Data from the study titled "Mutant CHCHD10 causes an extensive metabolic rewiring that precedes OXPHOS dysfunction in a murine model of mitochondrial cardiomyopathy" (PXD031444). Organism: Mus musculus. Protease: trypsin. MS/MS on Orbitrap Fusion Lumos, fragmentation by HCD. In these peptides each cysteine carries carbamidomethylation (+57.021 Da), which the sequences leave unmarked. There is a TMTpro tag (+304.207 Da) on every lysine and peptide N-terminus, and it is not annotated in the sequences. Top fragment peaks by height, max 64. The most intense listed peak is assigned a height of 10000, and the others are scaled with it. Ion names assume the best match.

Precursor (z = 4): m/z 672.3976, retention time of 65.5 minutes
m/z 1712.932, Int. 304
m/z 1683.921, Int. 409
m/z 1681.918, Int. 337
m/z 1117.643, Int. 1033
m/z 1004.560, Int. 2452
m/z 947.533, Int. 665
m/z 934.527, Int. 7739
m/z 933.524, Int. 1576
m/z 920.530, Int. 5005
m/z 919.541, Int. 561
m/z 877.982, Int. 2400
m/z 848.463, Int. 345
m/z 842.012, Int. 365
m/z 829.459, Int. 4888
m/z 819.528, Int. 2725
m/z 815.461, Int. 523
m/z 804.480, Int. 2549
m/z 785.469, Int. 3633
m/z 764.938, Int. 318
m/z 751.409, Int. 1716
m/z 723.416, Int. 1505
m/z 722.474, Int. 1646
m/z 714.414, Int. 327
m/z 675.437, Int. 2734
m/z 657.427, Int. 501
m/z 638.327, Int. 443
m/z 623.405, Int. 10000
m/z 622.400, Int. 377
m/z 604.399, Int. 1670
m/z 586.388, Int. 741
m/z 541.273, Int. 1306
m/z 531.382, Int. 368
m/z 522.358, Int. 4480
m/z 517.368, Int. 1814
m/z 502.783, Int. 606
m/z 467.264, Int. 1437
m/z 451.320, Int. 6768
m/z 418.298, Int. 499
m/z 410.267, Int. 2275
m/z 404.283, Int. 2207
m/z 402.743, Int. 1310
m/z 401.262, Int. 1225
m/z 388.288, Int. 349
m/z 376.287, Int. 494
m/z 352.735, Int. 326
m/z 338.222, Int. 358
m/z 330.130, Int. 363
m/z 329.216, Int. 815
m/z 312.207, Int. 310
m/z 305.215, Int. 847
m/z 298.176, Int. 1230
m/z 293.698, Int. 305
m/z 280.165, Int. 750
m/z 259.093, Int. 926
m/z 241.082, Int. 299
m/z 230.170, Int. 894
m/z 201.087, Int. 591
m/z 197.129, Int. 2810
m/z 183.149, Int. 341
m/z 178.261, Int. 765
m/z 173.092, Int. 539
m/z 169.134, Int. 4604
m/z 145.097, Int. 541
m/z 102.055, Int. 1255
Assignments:
451.320,y1+ +K
522.358,y2+ +A
623.405,y3+ +T
312.207,y3++
722.474,y4+ +V
819.528,y5+ +P
410.267,y5++
785.469,y12++
842.012,y13++ +L
404.283,b1+ +V
517.368,b2+ +I
604.399,b3+ +S
675.437,b4+ +A
804.480,b5+ +E
933.524,b6+ +E
1004.560,b7+ +A
1117.643,b8+ +L
714.414,b11++ +PGR
764.938,b12++ +T
829.459,b13++ +E
877.982,b14++ +P
934.527,b15++ +I
352.735,y4-H2O++
401.262,y5-H2O++
586.388,b3-H2O+
657.427,b4-H2O+
376.287,a1+
145.097,int(TA-CO)
169.134,int(PV-CO)
173.092,int(TA)
197.129,int(PV)
201.087,int(AE)
241.082,int(EE-H2O)
259.093,int(EE)
280.165,int(PVT-H2O)
298.176,int(PVT)
330.130,int(AEE)
541.273,int(PGRTE)
638.327,int(PGRTEP)
102.055,imm(E)
305.215,tag ion
Sequences that fit:
  VISAEEALPGRTEPIPVTAK [99%]
Modified residues: only the fixed ones
Theoretical neutral mass: 2685.5562 Da
Mass error: +1.9 ppm
Share of listed intensity explained: 81%
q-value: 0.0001
Species: Mus musculus
Neutral mass: 2685.561 Da
Residues whose order the peaks leave open: P9-R11